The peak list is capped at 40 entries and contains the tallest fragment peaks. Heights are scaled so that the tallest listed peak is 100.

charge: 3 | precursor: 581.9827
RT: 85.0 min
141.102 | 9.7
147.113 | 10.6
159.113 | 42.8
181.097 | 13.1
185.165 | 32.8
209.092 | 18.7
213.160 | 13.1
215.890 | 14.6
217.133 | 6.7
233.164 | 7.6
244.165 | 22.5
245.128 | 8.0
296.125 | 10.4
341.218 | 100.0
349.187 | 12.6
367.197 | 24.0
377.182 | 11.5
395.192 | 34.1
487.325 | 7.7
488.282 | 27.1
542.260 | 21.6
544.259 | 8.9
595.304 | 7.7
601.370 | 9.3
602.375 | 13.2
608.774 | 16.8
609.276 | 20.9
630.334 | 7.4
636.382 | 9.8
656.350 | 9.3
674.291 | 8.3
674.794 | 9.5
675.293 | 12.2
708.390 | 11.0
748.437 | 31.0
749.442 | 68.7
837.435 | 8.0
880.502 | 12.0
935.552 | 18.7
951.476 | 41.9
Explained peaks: 147.113 y1 +K, 630.334 b7
Ranked matches: {"MVASAAVLEQQLEQVK": "60%"}
Observed mass: 1742.926 Da

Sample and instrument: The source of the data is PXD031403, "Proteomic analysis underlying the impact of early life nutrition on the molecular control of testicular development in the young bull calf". The analysed material came from Bos taurus. Recorded for this sample: material: testes parenchyma. The enzyme used for digestion was trypsin. Instrument: Q Exactive (fragmentation by HCD).